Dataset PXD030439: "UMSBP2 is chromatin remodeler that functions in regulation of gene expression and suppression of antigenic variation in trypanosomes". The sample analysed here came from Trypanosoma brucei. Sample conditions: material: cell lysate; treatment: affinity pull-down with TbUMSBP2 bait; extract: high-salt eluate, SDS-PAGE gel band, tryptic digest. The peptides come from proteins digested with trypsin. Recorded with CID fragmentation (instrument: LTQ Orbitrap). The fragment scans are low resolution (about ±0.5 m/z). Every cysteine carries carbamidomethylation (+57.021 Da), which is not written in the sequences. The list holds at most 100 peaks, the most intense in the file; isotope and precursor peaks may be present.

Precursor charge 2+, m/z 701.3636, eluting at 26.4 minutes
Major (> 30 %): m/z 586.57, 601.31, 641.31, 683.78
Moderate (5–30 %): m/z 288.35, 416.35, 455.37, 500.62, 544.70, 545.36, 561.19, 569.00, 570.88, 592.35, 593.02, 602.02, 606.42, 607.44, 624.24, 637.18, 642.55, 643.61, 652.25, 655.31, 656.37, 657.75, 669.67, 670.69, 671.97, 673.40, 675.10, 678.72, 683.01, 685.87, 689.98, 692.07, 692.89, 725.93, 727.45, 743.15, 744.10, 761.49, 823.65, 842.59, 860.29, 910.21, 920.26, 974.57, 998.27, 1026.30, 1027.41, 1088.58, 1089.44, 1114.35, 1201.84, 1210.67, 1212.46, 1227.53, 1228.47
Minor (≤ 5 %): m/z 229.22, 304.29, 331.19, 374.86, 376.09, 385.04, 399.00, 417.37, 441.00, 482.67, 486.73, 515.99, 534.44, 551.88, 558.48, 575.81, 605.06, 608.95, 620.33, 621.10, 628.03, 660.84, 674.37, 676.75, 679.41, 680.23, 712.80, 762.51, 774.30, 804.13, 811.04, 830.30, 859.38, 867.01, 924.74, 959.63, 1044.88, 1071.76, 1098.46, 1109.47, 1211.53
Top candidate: SILNDM[Oxidation]APQQLR
Chance of being right: 99%
Formula: C58H100N18O20S; Theoretical neutral mass: 1400.7082 Da; Precursor mass error: +3.2 ppm; Backbone bonds with an ion: 8 of 11; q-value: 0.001; Order taken from the database: S1-I2, M6-A7, P8-Q9
Identified fragments: 288.35 y2+; 416.35 y3+; 641.31 y5+; 859.38 y7+; 974.57 y8+; 1088.58 y9+; 1201.84 y10+; 601.31 y10++; 761.49 b7+; 1227.53 b11+; 842.59 y7-NH3+; 673.40 b6-NH3+; 1210.67 b11-NH3+; 417.37 y3+ isotope; 674.37 b6-NH3+ isotope; 762.51 b7+ isotope; 1089.44 y9+ isotope; 1211.53 b11-NH3+ isotope; 1228.47 b11+ isotope